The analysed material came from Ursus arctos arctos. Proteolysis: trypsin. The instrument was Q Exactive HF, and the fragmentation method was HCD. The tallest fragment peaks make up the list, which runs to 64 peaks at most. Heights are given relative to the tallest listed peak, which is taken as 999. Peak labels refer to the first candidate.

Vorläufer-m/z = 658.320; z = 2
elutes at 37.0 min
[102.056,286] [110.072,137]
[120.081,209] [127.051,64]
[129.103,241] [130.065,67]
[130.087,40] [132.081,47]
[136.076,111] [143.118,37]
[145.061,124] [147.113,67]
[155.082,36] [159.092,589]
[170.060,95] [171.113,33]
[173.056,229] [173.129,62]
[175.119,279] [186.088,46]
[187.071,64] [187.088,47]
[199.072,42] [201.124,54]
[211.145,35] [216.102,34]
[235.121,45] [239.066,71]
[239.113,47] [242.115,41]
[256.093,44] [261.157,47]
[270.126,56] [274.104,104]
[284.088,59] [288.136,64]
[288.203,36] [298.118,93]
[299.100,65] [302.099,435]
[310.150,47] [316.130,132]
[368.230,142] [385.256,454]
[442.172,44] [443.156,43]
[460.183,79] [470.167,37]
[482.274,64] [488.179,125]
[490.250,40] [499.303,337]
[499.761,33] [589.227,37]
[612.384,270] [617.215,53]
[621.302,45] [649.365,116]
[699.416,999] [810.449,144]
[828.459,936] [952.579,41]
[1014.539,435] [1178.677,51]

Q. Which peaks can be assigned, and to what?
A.
175.119 y1 +R
288.203 y2 +L
385.256 y3 +P
499.303 y4 +N
612.384 y5 +L
699.416 y6 +S
828.459 y7 +E
1014.539 y8 +W
173.056 b2 +N(deam)G
302.099 b3 +E
488.179 b4 +W
617.215 b5 +E
368.230 y3-NH3
482.274 y4-NH3
810.449 y7-H2O
284.088 b3-H2O
470.167 b4-H2O
145.061 a2
274.104 a3
460.183 a4
589.227 a5
173.129 int. SL-CO
187.071 int. GE
201.124 int. SL
211.145 int. PL
288.136 int. EW-CO
298.118 int. EW-H2O
316.130 int. EW
102.056 imm(E)
159.092 imm(W)

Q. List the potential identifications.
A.
1. N(deam)GEWESLNPLR - 99%